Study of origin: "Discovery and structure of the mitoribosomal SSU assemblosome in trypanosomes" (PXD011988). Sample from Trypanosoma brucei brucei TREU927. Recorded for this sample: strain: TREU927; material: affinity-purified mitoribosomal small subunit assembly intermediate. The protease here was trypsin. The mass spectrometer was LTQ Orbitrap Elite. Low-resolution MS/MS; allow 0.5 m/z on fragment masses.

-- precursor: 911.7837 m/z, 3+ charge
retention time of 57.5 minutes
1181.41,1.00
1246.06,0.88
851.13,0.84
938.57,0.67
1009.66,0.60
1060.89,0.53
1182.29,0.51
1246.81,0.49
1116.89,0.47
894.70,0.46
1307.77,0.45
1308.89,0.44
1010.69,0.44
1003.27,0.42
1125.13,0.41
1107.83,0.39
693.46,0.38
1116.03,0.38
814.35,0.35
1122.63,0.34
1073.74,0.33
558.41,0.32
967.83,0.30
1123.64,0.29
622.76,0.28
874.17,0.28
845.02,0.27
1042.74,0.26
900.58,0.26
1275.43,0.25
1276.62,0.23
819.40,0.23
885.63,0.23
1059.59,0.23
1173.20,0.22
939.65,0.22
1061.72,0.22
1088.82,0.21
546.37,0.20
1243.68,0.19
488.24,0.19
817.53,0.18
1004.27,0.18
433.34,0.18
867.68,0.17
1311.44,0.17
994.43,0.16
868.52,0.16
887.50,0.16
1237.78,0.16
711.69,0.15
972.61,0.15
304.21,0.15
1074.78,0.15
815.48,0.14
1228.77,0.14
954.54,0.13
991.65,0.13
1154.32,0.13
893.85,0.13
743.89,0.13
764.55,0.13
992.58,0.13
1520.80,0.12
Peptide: LAGMLQDAGGVQVLDGLGEVDDKGEPK with a sodium ion in place of a proton (+21.982 Da); the site is not settled (uncertain)
Observed mass: 2732.329 Da
Annotated peaks: 558.41: y5; 874.17: y26 3+; 887.50: y8; 967.83: y19 2+; 1003.27: y20 2+; 1060.89: y21 2+; 1073.74: y10; 1074.78: y10 iso1; 1088.82: b22 2+; 1181.41: y23 2+ or b24 2+; 1243.68: y12; 1246.06: b25 2+; 1246.81: y24 2+; 1275.43: y25 2+